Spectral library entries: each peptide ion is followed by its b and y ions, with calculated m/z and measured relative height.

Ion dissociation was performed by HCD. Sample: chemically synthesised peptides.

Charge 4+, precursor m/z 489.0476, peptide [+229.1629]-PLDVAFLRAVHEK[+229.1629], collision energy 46
> 253.163 | 7% y2²⁺
> 321.692 | 8% y3²⁺
> 327.223 | 3% b1
> 376.276 | 35% y1
> 440.307 | 22% b2
> 484.796 | 2% y6²⁺
> 505.318 | 34% y2
> 541.338 | 5% y7²⁺
> 555.334 | 100% b3
> 571.350 | 25% b8²⁺
> 606.869 | 9% b9²⁺
> 614.872 | 9% y8²⁺
> 650.390 | 9% y9²⁺
> 654.402 | 15% b4
> 656.403 | 3% b10²⁺
> 699.925 | 2% y10²⁺
> 725.440 | 12% b5
> 741.446 | 4% y4
> 812.483 | 5% y5
> 872.508 | 8% b6
> 985.592 | 3% b7

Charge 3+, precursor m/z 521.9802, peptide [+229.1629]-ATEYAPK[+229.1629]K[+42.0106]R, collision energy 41
> 175.119 | 64% y1
> 301.207 | 22% b1
> 345.224 | 7% y2
> 400.271 | 25% y4²⁺
> 402.255 | 22% b2
> 435.790 | 9% y5²⁺
> 517.321 | 27% y6²⁺
> 531.298 | 100% b3
> 581.843 | 4% y7²⁺
> 610.358 | 15% b7²⁺
> 632.367 | 21% y8²⁺
> 694.361 | 53% b4
> 765.398 | 24% b5
> 799.535 | 24% y4
> 870.572 | 11% y5
> 1033.636 | 10% y6
> 1162.678 | 4% y7
> 1263.726 | 2% y8

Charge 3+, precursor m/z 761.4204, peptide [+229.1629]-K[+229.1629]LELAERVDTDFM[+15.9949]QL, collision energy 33
> 132.102 | 7% y1
> 260.160 | 16% y2
> 294.218 | 8% b1²⁺
> 350.760 | 6% b2²⁺
> 407.196 | 7% y3
> 415.281 | 30% b3²⁺
> 471.823 | 10% b4²⁺
> 507.342 | 5% b5²⁺
> 571.863 | 8% b6²⁺
> 587.428 | 6% b1
> 649.913 | 8% b7²⁺
> 699.448 | 3% b8²⁺
> 756.961 | 30% b9²⁺
> 807.485 | 5% b10²⁺
> 864.998 | 100% b11²⁺
> 938.533 | 59% b12²⁺
> 1012.050 | 33% b13²⁺
> 1076.080 | 5% b14²⁺

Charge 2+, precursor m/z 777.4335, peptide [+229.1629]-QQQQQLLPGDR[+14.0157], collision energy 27
> 189.135 | 100% y1
> 304.162 | 2% y2
> 358.229 | 34% b1
> 361.183 | 4% y3
> 458.236 | 82% y4
> 486.287 | 17% b2
> 571.320 | 14% y5
> 614.346 | 12% b3
> 684.404 | 7% y6
> 742.405 | 10% b4
> 812.462 | 5% y7
> 870.463 | 11% b5
> 940.521 | 5% y8
> 983.547 | 16% b6
> 1068.580 | 5% y9
> 1096.631 | 37% b7
> 1196.638 | 7% y10
> 1365.732 | 19% b10

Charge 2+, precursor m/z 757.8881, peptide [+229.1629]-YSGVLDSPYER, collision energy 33
> 175.119 | 43% y1
> 304.162 | 3% y2
> 393.234 | 25% b1
> 480.266 | 9% b2
> 537.287 | 9% b3
> 564.278 | 8% y4
> 636.355 | 18% b4
> 651.310 | 100% y5
> 749.440 | 10% b5
> 766.337 | 4% y6
> 864.466 | 48% b6
> 879.421 | 3% y7
> 951.498 | 10% b7
> 1035.510 | 3% y9
> 1122.543 | 7% y10
> 1211.615 | 1% b9
> 1340.657 | 2% b10

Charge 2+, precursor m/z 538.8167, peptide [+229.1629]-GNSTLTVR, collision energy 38
> 175.119 | 100% y1
> 274.187 | 4% y2
> 287.192 | 10% b1
> 401.235 | 6% b2
> 488.267 | 5% b3
> 589.314 | 42% b4
> 676.399 | 8% y6
> 702.398 | 45% b5
> 790.442 | 7% y7
> 803.446 | 59% b6
> 902.514 | 17% b7

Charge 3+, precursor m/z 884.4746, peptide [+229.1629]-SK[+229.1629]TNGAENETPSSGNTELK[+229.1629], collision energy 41
> 317.202 | 17% b1
> 337.734 | 6% b2²⁺
> 376.276 | 100% y1
> 388.258 | 8% b3²⁺
> 445.279 | 37% b4²⁺
> 473.790 | 57% b5²⁺
> 489.360 | 73% y2
> 509.308 | 39% b6²⁺
> 573.830 | 53% b7²⁺
> 618.402 | 26% y3
> 630.851 | 54% b8²⁺
> 631.843 | 3% y10²⁺
> 674.460 | 13% b2
> 695.372 | 14% b9²⁺
> 719.450 | 21% y4
> 745.896 | 5% b10²⁺
> 775.508 | 6% b3
> 833.493 | 13% y5
> 889.551 | 18% b4
> 890.514 | 16% y6
> 946.572 | 18% b5
> 977.547 | 10% y7
> 1017.609 | 14% b6
> 1064.578 | 10% y8
> 1146.652 | 10% b7
> 1161.631 | 14% y9
> 1260.695 | 12% b8
> 1262.679 | 2% y10
> 1389.737 | 4% b9

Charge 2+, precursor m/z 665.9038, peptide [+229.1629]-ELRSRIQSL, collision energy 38
> 132.102 | 6% y1
> 219.134 | 13% y2
> 347.193 | 4% y3
> 358.219 | 3% b4²⁺
> 359.213 | 37% b1
> 430.259 | 19% y7²⁺
> 436.269 | 34% b5²⁺
> 472.297 | 9% b2
> 486.801 | 100% y8²⁺
> 492.811 | 6% b6²⁺
> 556.841 | 29% b7²⁺
> 600.357 | 45% b8²⁺
> 616.378 | 9% y5
> 628.398 | 11% b3
> 703.410 | 19% y6
> 715.430 | 5% b4
> 859.511 | 5% y7
> 972.595 | 13% y8

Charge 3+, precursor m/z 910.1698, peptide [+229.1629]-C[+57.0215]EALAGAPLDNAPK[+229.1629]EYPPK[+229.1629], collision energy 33
> 376.276 | 31% y1
> 390.201 | 17% b1
> 473.328 | 20% y2
> 519.243 | 28% b2
> 570.381 | 93% y3
> 590.281 | 32% b3
> 658.903 | 100% y7²⁺
> 694.421 | 22% y8²⁺
> 703.365 | 37% b4
> 733.445 | 22% y4
> 751.443 | 59% y9²⁺
> 774.402 | 34% b5
> 808.956 | 7% y10²⁺
> 831.423 | 28% b6
> 862.487 | 7% y5
> 902.460 | 63% b7
> 914.024 | 33% y12²⁺
> 934.011 | 7% b14²⁺
> 949.543 | 6% y13²⁺
> 978.054 | 12% y14²⁺
> 998.532 | 20% b15²⁺
> 999.513 | 6% b8
> 1013.572 | 10% y15²⁺
> 1070.114 | 4% y16²⁺
> 1080.064 | 16% b16²⁺
> 1105.633 | 4% y17²⁺
> 1112.597 | 3% b9
> 1128.590 | 2% b17²⁺
> 1170.154 | 2% y18²⁺
> 1219.745 | 2% y6
> 1227.624 | 13% b10
> 1316.798 | 10% y7
> 1341.667 | 4% b11
> 1412.704 | 6% b12
> 1501.878 | 1% y9